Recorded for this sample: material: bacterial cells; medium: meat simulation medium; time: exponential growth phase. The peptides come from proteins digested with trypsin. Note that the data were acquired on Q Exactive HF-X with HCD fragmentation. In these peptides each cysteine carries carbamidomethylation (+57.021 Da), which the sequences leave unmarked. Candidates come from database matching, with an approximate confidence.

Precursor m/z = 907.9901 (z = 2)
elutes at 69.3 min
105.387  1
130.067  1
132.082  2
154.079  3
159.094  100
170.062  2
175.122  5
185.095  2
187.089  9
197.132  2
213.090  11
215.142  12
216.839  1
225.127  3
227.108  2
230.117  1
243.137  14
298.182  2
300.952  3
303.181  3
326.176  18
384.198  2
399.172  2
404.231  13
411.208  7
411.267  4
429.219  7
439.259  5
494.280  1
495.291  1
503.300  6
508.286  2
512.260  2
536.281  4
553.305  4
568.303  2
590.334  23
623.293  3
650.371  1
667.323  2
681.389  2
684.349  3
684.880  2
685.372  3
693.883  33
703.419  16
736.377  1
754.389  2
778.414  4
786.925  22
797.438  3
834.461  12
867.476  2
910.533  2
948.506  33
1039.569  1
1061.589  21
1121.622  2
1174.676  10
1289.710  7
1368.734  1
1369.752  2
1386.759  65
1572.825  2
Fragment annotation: 175.122 y1 +R; 303.181 y2 +Q; 404.231 y3 +T; 503.300 y4 +V; 590.334 y5 +S; 703.419 y6 +L; 834.461 y7 +M; 948.506 y8 +N; 1061.589 y9 +L; 1174.676 y10 +L; 1289.710 y11 +D; 1386.759 y12 +P; 693.883 y12^2; 786.925 y13^2 +W; 243.137 b2 +EL; 429.219 b3 +W; 754.389 b6 +PDL; 867.476 b7 +L; 684.880 y12-H2O^2; 685.372 y12-NH3^2; 778.414 y13-NH3^2; 225.127 b2-H2O; 411.208 b3-H2O; 623.293 b5-H2O; 736.377 b6-H2O; 215.142 a2; 185.095 int(PD-CO); 213.090 int(PD); 230.117 int(TQ); 326.176 int(PDL); 399.172 int(WPD); 439.259 int(PDLL); 512.260 int(LWPD); 553.305 int(PDLLN); 684.349 int(PDLLNM); 159.094 immonium W
Best hit: ELWPDLLNMLSVTQR (prob. 99%)
Modifications: none | Formula: C81H131N21O24S | Intensity explained: 88% | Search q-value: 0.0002 | Residues the ladder does not order: E1-L2